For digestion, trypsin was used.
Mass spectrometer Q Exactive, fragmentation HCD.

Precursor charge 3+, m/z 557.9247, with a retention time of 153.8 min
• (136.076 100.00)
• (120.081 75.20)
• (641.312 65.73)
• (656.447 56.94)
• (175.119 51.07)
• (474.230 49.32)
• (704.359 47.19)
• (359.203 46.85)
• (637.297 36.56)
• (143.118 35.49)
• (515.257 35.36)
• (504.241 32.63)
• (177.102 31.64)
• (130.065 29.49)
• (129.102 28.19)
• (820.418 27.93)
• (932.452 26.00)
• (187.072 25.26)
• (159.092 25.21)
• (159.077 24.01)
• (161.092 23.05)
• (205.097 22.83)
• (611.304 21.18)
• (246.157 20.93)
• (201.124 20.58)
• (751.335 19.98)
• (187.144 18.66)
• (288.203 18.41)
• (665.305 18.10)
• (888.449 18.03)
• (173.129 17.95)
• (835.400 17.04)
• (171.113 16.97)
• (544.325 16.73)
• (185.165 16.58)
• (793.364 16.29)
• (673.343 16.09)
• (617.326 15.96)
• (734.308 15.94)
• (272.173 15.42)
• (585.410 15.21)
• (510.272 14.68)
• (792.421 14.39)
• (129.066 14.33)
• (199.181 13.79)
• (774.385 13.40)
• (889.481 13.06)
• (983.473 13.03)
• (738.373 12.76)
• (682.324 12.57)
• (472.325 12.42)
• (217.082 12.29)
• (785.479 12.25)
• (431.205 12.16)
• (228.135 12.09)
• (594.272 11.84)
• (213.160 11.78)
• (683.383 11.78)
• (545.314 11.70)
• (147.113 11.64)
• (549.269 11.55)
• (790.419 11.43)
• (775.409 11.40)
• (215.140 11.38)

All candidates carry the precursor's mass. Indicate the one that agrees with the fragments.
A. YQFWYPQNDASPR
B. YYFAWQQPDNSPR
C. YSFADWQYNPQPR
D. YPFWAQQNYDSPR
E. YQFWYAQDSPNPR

D (YPFWAQQNYDSPR). b and y ions matched in the spectrum: 3 for A, 3 for B, 3 for C, 9 for D and 2 for E.

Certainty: very strong
Annotated peaks:
120.081  imm F
136.076  imm Y
159.092  imm W
175.119  y1
272.173  y2
359.203  y3
431.205  internal PFW
474.230  y4
594.272  b4
637.297  y5
665.305  b5
734.308  y6-NH3
751.335  y6
793.364  b6